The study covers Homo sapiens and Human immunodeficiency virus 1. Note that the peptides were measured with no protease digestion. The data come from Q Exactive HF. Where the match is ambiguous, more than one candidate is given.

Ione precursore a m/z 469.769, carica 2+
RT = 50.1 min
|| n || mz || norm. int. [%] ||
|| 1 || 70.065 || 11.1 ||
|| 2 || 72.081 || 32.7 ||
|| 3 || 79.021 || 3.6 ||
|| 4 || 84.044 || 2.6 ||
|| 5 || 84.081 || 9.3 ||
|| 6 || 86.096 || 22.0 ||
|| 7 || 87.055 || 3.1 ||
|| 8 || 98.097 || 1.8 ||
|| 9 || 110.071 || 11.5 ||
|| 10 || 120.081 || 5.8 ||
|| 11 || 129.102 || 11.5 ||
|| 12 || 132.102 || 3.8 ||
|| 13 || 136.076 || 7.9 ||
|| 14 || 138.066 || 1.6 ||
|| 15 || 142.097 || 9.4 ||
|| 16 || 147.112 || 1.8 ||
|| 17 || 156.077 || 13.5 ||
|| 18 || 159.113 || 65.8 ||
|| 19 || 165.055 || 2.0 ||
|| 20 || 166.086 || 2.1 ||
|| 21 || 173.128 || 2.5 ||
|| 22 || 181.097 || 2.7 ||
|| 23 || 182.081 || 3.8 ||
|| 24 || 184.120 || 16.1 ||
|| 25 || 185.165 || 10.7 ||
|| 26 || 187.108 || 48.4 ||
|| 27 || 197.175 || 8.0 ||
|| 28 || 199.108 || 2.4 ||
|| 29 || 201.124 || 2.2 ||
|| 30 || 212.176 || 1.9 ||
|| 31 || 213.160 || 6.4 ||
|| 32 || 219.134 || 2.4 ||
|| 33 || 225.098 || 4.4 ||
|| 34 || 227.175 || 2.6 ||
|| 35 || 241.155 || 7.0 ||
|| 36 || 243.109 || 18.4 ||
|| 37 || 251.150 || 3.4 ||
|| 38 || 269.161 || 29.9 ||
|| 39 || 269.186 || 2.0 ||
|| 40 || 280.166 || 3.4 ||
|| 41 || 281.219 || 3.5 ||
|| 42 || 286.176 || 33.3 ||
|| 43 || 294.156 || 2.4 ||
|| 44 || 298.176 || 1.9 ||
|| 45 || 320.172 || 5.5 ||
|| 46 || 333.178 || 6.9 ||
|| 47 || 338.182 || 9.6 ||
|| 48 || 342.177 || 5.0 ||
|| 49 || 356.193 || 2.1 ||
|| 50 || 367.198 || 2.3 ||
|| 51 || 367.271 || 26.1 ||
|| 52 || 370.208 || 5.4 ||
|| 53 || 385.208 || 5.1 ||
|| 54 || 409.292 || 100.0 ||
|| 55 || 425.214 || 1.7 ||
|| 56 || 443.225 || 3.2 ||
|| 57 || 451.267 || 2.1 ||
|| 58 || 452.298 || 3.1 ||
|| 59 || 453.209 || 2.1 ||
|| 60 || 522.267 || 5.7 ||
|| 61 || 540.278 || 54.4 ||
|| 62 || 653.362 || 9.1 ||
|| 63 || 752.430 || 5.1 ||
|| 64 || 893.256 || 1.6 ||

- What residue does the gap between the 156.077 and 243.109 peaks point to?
  The gap is 87.032, which matches serine (S), residue mass 87.032.

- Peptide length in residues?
  9 residues in total.

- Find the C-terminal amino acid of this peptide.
  Histidine, H.

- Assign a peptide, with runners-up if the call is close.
  SVVLPTVSH (prob. 0.99)

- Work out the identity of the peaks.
  m/z 70.065: immonium P
m/z 72.081: immonium V
m/z 86.096: immonium L/I
m/z 110.071: immonium H
m/z 138.066: y1-H2O
m/z 156.077: y1
m/z 159.113: a2
m/z 173.128: int TV-CO
m/z 181.097: int PT-H2O
m/z 185.165: int VL-CO
m/z 187.108: b2
m/z 199.108: int PT
m/z 201.124: int TV
m/z 213.160: int VL
m/z 225.098: y2-H2O
m/z 243.109: y2
m/z 280.166: int PTV-H2O
m/z 286.176: b3
m/z 298.176: int PTV
m/z 342.177: y3
m/z 385.208: int PTVS
m/z 425.214: y4-H2O
m/z 443.225: y4
m/z 522.267: y5-H2O
m/z 540.278: y5
m/z 653.362: y6
m/z 752.430: y7

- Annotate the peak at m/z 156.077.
  m/z 156.077 is labelled y1, which refers to the last residue (H), charge 1+.

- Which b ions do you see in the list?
  b2 and b3.

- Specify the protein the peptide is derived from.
  Arf-GAP with Rho-GAP domain, ANK repeat and PH domain-containing protein 1 (ARAP1, Q96P48, Homo sapiens), residues 738 to 746.

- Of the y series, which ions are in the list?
  y1, y2, y3, y4, y5, y6 and y7.